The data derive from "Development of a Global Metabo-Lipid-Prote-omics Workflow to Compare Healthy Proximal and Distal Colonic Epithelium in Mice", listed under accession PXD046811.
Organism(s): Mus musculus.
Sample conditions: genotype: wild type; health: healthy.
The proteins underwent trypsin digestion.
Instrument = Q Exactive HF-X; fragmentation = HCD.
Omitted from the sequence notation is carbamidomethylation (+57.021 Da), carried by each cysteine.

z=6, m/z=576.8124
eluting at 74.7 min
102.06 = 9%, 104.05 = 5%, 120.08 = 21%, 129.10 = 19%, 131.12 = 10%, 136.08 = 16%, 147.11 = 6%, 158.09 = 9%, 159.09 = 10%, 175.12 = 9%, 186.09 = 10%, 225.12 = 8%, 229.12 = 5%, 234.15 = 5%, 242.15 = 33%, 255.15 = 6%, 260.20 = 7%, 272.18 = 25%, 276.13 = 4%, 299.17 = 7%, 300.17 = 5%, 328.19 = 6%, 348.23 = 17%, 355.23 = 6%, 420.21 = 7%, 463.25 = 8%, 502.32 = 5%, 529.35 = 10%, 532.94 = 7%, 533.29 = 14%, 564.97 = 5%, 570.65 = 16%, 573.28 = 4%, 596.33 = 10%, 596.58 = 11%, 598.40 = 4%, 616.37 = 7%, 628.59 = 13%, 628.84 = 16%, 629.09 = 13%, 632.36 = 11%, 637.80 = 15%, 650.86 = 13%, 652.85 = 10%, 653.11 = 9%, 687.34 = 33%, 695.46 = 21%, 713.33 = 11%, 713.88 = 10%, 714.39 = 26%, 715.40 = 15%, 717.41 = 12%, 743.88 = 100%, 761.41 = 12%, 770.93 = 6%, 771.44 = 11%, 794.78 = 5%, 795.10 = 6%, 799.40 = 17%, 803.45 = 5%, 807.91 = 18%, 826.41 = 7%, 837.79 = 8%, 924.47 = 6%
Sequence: FQEHIIQAPKPVEAIKRPSPDEPMTNLELK, probability 90%
Bonds covered: 8 of 29
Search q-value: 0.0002
Source protein: Cysteine and histidine-rich domain-containing protein 1 (Chordc1, Q9D1P4)
Observed mass: 3454.831 Da
Residues whose order the peaks leave open: F1-Q2, E3-P18, S19-E22, P23-M24, L27-E28
Marked peaks: Imm-E (102.06), Imm-M (104.05), Imm-F (120.08), y1-H2O (129.10), y1 (147.11), y2 (260.20), b2 (276.13), y5-NH3^2 (300.17), y4 (502.32), y5 (616.37), y12^2 (687.34), y6 (717.41), b22^3 (837.79)
Apparently also in the isolation window: FKQISQAYEVLADSK/3 at m/z 576.30, with y2 (234.15), y4 (420.21), y6 (632.36), y7 (761.41), y8 (924.47)